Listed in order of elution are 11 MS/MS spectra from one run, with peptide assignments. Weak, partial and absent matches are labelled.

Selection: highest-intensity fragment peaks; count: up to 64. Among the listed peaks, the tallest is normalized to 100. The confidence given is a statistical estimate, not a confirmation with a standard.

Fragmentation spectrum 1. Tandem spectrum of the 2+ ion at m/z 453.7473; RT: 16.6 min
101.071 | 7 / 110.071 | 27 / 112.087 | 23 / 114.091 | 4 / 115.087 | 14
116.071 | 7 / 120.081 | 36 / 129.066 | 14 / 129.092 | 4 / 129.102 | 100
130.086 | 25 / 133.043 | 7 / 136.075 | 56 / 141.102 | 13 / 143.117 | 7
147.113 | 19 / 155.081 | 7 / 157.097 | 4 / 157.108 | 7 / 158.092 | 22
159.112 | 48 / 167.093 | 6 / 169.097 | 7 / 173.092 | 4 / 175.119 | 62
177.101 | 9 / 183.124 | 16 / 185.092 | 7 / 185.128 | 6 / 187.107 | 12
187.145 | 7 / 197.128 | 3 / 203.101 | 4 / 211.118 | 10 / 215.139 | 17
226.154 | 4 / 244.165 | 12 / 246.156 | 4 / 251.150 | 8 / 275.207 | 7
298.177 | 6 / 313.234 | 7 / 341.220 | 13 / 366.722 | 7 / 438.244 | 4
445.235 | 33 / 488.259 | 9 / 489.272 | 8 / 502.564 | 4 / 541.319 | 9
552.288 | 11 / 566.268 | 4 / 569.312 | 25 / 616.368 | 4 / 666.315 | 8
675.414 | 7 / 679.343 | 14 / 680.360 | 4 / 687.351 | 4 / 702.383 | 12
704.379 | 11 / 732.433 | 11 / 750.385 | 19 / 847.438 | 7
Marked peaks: 175.119: y1 +R, 566.268: y4 +NNY, 679.343: y5 +I, 750.385: y6 +A, 569.312: b5, 157.108: y1-H2O, 158.092: y1-NH3, 211.118: b2-NH3, 438.244: b4-NH3, 552.288: b5-NH3, 313.234: a3, 541.319: a5, 445.235: p-NH3 2+, 112.087: immonium R-NH3, 136.075: immonium Y
Potential peptides:
- RAINNYR, 0.99
From protein: Eosinophil cationic protein (RNASE3, P12724)
Position in protein: 55-61
Specificity: one end was not made by the enzyme

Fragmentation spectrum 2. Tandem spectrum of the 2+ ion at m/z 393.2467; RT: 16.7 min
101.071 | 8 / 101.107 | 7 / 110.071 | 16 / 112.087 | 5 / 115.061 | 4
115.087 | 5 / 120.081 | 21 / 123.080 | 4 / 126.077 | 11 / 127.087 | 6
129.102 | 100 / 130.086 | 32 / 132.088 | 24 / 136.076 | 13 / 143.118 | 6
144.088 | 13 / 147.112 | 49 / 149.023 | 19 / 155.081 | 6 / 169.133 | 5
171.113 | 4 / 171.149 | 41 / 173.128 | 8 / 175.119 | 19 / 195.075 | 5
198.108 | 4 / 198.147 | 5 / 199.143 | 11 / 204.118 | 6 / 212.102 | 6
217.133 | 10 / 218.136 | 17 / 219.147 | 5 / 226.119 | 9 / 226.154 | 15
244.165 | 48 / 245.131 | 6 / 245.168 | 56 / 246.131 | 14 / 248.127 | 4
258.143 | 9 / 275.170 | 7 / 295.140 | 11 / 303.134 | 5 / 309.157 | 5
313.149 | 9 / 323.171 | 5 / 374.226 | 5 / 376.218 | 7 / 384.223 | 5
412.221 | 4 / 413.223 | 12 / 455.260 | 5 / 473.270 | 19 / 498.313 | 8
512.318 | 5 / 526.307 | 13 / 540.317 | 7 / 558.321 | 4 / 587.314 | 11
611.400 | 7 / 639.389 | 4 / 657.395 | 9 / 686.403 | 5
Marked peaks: none
Potential peptides: unassigned

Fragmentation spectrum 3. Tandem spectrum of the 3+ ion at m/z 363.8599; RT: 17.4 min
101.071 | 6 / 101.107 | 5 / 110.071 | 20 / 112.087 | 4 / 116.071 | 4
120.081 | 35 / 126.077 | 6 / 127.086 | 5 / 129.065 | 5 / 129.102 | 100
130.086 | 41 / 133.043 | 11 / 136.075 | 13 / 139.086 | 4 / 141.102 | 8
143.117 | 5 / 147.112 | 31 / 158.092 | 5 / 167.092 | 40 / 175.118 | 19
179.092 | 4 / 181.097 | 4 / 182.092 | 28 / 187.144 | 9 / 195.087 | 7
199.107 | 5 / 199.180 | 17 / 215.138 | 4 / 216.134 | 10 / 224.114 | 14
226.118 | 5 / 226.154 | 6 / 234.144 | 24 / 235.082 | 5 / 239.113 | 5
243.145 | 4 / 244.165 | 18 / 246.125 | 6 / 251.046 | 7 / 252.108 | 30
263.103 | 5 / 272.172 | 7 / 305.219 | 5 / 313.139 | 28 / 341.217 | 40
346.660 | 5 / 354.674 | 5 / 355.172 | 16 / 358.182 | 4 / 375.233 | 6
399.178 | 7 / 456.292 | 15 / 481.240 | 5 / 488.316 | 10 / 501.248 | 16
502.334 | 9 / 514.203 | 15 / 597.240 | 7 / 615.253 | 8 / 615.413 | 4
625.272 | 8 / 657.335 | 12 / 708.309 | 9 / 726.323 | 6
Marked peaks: none
Potential peptides: unidentified

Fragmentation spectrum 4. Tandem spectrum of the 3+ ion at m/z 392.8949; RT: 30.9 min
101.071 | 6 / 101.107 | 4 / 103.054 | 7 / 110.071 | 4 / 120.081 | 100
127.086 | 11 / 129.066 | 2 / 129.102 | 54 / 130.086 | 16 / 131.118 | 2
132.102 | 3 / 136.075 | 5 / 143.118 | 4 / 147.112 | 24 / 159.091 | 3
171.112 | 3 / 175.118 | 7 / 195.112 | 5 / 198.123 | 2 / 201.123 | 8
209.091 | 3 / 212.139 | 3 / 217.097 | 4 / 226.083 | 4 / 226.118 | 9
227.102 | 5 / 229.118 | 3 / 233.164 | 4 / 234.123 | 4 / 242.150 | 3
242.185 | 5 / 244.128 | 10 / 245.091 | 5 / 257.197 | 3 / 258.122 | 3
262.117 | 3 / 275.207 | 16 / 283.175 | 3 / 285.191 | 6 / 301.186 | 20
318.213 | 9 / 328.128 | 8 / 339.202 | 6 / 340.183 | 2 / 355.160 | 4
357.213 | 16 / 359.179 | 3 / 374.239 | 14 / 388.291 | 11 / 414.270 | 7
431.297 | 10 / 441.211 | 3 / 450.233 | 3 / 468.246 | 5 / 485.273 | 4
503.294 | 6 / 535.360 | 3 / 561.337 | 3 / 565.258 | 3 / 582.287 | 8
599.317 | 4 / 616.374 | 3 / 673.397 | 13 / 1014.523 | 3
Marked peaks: 147.112: y1 +K, 318.213: y2 +K(carb), 431.297: y3 +L, 244.128: b2 +KD, 357.213: b3 +L, 485.273: b4 +Q, 599.317: b5 +N, 129.102: y1-H2O, 130.086: y1-NH3, 301.186: y2-NH3, 414.270: y3-NH3, 561.337: y4-NH3, 226.118: b2-H2O, 227.102: b2-NH3, 339.202: b3-H2O, 340.183: b3-NH3, 468.246: b4-NH3, 582.287: b5-NH3, 101.107: a1, 201.123: int. DL-CO, 229.118: int. DL, 234.123: int. NF-CO, 242.150: int. LQ, 257.197: int. LK(carb)-CO, 262.117: int. NF, 285.191: int. LK(carb), 101.071: immonium Q, 120.081: immonium F
Potential peptides:
- KDLQNFLK(carb)K, 0.90
From protein: Protein S100-A9 (S100A9, P06702)
Position in protein: 43-51

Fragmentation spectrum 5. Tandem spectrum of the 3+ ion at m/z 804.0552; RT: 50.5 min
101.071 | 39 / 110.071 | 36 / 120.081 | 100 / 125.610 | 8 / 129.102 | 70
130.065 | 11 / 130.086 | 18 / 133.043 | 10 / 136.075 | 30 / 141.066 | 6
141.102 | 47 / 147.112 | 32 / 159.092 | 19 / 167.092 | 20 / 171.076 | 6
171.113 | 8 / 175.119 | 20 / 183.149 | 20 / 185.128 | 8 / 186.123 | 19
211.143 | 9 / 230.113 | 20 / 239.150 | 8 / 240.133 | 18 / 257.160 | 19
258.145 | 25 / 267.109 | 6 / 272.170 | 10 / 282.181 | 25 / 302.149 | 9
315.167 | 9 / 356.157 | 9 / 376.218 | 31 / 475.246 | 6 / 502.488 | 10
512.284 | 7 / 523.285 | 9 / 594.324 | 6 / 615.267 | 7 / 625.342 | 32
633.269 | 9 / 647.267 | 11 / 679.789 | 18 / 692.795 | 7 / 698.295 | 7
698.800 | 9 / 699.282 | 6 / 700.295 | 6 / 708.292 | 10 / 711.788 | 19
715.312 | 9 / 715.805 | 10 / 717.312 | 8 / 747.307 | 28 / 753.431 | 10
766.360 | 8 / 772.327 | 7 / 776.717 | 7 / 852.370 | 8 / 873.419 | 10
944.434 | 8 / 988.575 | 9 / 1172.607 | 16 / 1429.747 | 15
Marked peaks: 147.112: y1 +K, 376.218: y3 +TQ, 523.285: y4 +F, 594.324: y5 +A, 988.575: y9, 186.123: b2 +KG, 647.267: b11 2+, 711.788: b12 2+ +E, 747.307: b13 2+ +A, 852.370: b15 2+ +LP, 944.434: b17 2+ +LA, 129.102: y1-H2O, 130.086: y1-NH3, 257.160: y2-H2O, 258.145: y2-NH3, 282.181: int. ALP, 101.071: immonium Q, 110.071: immonium H, 120.081: immonium F, 133.043: immonium C(cam)
Potential peptides:
- KGDTFSC(cam)M(ox)VGH(cam)EALPLAFTQK, 0.40
- K(cam)GDTFSC(cam)M(ox)VGHEALPLAFTQK, 0.10
- (cam)-KGDTFSC(cam)M(ox)VGHEALPLAFTQK, 0.10
- KGD(cam)TFSC(cam)M(ox)VGHEALPLAFTQK, 0.10
Too few site-determining ions to place the modification firmly.

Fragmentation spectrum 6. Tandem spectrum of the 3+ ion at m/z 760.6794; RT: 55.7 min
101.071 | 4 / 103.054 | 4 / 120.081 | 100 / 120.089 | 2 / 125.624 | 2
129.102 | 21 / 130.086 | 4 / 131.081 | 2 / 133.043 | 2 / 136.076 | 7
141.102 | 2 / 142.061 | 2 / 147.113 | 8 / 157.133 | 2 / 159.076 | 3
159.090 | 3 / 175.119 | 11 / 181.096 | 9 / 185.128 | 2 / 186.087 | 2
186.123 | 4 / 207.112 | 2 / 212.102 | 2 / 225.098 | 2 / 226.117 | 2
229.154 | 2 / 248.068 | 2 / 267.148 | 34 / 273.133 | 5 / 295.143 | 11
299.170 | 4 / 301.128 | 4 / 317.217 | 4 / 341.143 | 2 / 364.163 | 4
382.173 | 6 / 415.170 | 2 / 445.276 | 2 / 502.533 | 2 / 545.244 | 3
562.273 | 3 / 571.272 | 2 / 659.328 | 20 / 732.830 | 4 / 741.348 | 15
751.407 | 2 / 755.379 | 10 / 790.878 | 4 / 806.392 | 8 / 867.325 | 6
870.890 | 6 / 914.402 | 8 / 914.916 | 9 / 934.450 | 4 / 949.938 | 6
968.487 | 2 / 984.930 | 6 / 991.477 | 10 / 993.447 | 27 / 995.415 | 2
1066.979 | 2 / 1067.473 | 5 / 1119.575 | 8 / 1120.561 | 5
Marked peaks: 175.119: y1 +R, 562.273: y4 +NLC(cam), 659.328: y5 +P, 806.392: y6 +F, 934.450: y7 +Q, 991.477: y8 +G, 1119.575: y9 +K, 741.348: y13 2+, 790.878: y14 2+ +V, 870.890: y15 2+ +C(cam), 914.402: y16 2+ +S, 949.938: y17 2+ +A, 993.447: y18 2+ +S, 1066.979: y19 2+ +F, 295.143: b2 +FF, 382.173: b3 +S, 545.244: y4-NH3, 273.133: y4-NH3 2+, 732.830: y13-NH3 2+, 984.930: y18-NH3 2+, 364.163: b3-H2O, 267.148: a2, 131.081: int. SA-CO, 159.076: int. SA, 186.087: int. GQ, 186.123: int. KG, 212.102: int. PN, 226.117: int. PGA, 248.068: int. SC(cam), 101.071: immonium Q, 120.081: immonium F, 133.043: immonium C(cam), 1067.473: y19 2+ isotope
Potential peptides:
- FFSASC(cam)VPGADKGQFPNLC(cam)R with a sodium ion in place of a proton (+21.982 Da); the site is not settled, 0.90
From protein: Lactotransferrin (LTF, P02788)
Position in protein: 171-190

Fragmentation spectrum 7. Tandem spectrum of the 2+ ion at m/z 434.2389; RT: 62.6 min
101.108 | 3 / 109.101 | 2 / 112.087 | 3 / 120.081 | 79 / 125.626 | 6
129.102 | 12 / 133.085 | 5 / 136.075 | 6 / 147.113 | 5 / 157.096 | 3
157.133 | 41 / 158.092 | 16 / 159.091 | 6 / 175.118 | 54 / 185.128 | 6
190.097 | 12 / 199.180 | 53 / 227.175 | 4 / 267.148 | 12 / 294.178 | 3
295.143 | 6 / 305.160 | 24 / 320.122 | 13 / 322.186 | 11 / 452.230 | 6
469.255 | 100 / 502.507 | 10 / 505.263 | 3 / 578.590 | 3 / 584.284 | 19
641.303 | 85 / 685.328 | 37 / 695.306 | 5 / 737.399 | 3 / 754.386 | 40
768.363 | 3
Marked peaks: 175.118: y1 +R, 322.186: y2 +F, 469.255: y3 +F, 584.284: y4 +D, 641.303: y5 +G, 754.386: y6 +L, 227.175: b2 +LL, 158.092: y1-NH3, 305.160: y2-NH3, 452.230: y3-NH3, 199.180: a2, 267.148: int. FF-CO, 295.143: int. FF, 320.122: int. GDF, 112.087: immonium R-NH3, 120.081: immonium F
Potential peptides:
- LLGDFFR, 0.99
From protein: Cathelicidin antimicrobial peptide (CAMP, P49913)
Position in protein: 134-140
Specificity: one end was not made by the enzyme

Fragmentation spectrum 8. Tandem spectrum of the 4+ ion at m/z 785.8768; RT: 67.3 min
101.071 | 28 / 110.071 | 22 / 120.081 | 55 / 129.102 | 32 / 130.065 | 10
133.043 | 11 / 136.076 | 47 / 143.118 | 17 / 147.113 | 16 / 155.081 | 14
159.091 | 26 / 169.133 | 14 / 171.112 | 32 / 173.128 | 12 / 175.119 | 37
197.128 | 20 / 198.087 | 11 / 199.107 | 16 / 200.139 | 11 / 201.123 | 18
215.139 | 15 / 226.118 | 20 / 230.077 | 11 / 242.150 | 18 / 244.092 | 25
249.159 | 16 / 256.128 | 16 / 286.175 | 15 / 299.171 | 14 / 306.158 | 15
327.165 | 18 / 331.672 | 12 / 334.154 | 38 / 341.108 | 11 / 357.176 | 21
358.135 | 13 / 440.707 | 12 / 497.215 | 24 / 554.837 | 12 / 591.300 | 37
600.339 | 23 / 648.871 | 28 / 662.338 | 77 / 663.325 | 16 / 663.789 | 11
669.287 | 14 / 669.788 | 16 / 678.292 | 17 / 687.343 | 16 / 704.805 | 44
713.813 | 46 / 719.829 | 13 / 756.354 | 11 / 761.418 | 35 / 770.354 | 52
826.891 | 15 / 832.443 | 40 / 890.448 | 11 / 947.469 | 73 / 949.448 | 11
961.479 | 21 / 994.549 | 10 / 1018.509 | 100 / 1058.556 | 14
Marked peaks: 175.119: y1 +R, 591.300: y4 +C(cam)AK(cam), 662.338: y5 +A, 331.672: y5 2+, 832.443: y7 +AV, 947.469: y8 +D, 1018.509: y9 +A, 199.107: b2 +TP, 256.128: b3 +G, 327.165: b4 +A, 678.292: b13 2+, 713.813: b14 2+ +A, 770.354: b15 2+ +L, 826.891: b16 2+ +L, 669.287: b13-H2O 2+, 704.805: b14-H2O 2+, 171.112: a2, 299.171: a4, 155.081: int. PG, 173.128: int. LS-CO, 201.123: int. LS, 226.118: int. PGA, 230.077: int. DN, 242.150: int. LQ, 244.092: int. QD, 357.176: int. LQD, 358.135: int. QDN, 101.071: immonium Q, 110.071: immonium H, 133.043: immonium C(cam), 669.788: b13-H2O 2+ isotope
Potential peptides:
- TPGAVNAC(cam)HLSC(cam)SALLQDNIADAVAC(cam)AK(cam)R, 0.75

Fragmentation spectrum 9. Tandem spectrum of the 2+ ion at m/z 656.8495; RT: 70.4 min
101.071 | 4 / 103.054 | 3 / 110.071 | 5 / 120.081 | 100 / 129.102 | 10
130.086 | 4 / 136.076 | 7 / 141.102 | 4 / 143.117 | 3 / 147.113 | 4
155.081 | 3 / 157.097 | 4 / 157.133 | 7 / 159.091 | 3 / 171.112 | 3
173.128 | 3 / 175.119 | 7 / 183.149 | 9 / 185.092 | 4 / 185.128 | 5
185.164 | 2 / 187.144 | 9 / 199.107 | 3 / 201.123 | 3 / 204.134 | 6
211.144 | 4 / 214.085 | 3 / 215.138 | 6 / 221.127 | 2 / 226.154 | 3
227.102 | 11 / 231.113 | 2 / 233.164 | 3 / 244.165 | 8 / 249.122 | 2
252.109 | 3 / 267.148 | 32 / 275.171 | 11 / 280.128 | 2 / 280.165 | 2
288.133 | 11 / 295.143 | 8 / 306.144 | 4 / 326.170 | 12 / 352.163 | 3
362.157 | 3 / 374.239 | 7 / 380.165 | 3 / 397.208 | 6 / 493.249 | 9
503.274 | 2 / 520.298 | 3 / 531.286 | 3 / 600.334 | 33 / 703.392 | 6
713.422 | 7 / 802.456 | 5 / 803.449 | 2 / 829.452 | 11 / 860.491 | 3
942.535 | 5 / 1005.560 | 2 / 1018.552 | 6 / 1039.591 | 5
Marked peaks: none
Potential peptides: no reliable match

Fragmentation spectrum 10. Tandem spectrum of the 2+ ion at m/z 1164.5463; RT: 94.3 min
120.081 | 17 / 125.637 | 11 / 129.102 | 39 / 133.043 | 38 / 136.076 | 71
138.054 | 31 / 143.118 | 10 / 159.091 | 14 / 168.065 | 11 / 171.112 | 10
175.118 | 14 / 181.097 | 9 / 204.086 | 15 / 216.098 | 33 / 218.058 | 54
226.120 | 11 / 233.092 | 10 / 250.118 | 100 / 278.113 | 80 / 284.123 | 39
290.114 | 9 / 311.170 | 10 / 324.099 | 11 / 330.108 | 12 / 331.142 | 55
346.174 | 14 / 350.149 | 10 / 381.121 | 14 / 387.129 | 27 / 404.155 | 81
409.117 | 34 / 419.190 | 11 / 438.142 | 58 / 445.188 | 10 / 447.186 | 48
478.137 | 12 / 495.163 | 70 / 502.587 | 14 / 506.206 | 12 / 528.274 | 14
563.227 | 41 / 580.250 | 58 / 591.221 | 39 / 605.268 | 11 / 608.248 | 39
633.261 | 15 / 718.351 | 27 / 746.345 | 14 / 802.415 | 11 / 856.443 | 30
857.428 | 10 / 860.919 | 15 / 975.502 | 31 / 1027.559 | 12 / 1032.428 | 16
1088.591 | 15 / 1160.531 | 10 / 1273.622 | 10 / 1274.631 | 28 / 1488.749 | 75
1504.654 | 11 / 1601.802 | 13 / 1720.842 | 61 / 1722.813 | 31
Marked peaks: 975.502: y9, 1088.591: y10 +L, 1720.842: y15, 860.919: y15 2+, 278.113: b2 +NY, 438.142: b3 +C(cam), 495.163: b4 +G, 608.248: b5 +L, 478.137: b4-NH3, 591.221: b5-NH3, 250.118: a2, 580.250: a5, 284.123: int. PGE, 331.142: int. C(cam)GL, 381.121: int. YC(cam)G, 447.186: int. PGEY, 633.261: int. PGEYW, 746.345: int. PGEYWL, 133.043: immonium C(cam), 136.076: immonium Y, 159.091: immonium W
Potential peptides:
- NYC(cam)GLPGEYWLGNDKISQLT, 0.90
From protein: Fibrinogen beta chain (FGB, P02675)
Position in protein: 314-333
Specificity: one end was not made by the enzyme

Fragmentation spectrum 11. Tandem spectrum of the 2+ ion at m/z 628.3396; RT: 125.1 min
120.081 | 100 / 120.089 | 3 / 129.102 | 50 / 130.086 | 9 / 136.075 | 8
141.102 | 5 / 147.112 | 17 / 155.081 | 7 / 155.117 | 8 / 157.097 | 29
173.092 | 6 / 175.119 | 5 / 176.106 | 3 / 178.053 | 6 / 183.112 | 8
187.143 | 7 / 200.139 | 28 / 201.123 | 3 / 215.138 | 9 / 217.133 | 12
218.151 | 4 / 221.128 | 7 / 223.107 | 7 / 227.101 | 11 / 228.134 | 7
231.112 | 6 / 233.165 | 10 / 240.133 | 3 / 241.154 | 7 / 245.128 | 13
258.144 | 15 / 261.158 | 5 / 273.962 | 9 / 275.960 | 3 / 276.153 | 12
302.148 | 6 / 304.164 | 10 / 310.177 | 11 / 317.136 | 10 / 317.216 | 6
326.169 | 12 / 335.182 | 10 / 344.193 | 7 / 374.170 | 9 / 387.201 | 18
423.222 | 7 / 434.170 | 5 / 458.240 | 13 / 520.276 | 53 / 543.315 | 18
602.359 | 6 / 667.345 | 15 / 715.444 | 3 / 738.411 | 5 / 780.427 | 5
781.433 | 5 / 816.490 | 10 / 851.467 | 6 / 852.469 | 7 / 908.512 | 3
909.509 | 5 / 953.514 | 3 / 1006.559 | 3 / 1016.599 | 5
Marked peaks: 147.112: y1 +K, 276.153: y2 +E, 423.222: y3 +F, 520.276: y4 +P, 667.345: y5 +F, 780.427: y6 +L, 851.467: y7 +A, 157.097: b1 +(carb)-L, 304.164: b2 +F, 130.086: y1-NH3, 258.144: y2-H2O, 387.201: b3-H2O, 458.240: b4-H2O, 129.102: a1, 155.081: int. TA-H2O, 173.092: int. TA, 217.133: int. FP-CO, 233.165: int. LF-CO, 245.128: int. FP, 261.158: int. LF, 374.170: int. PFE, 120.081: immonium F
Potential peptides:
- (carb)-LFTALFPFEK, 0.90
From protein: Integrin alpha-M (ITGAM, P11215)
Position in protein: 759-768

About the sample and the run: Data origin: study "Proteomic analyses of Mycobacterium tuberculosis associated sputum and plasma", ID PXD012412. The study's record names Mycobacterium tuberculosis and Homo sapiens. Experimental condition: extract: FASP tryptic digest. Protein digestion was performed with trypsin. Which instrument and fragmentation? Q Exactive and HCD.